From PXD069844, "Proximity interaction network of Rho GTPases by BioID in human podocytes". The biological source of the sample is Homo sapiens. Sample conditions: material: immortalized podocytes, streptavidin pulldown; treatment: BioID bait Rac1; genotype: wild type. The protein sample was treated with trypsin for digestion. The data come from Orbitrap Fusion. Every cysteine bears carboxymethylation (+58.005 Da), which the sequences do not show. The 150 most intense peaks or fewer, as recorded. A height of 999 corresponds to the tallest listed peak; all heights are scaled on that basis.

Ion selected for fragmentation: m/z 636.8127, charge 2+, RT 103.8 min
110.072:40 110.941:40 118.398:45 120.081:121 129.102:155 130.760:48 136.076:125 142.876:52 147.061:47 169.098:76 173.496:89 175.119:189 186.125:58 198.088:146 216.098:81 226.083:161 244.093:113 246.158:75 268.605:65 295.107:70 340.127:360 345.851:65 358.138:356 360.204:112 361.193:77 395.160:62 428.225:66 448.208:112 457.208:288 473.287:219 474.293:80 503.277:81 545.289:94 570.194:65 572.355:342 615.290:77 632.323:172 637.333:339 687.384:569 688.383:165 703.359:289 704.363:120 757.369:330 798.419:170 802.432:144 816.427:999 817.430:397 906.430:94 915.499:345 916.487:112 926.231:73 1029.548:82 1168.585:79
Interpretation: [Formyl]-NTNVEDVLNAR, probability 0.90
PTMs: formylation on the N-terminus | Chemical formula: C51H85N17O21 | Theoretical neutral mass: 1271.6106 Da | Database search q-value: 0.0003 | From protein: Coiled-coil domain-containing protein 43 (CCDC43, Q96MW1) | Position in protein: 167-177 | Residues the ladder does not order: N1-T2
Assignments:
175.119 y1 +R
246.158 y2 +A
360.204 y3 +N
473.287 y4 +L
572.355 y5 +V
687.384 y6 +D
816.427 y7 +E
915.499 y8 +V
1029.548 y9 +N
244.093 b2 +[Formyl]-NT
358.138 b3 +N
457.208 b4 +V
798.419 y7-H2O
226.083 b2-H2O
340.127 b3-H2O
216.098 a2
474.293 y4 13C
688.383 y6 13C
817.430 y7 13C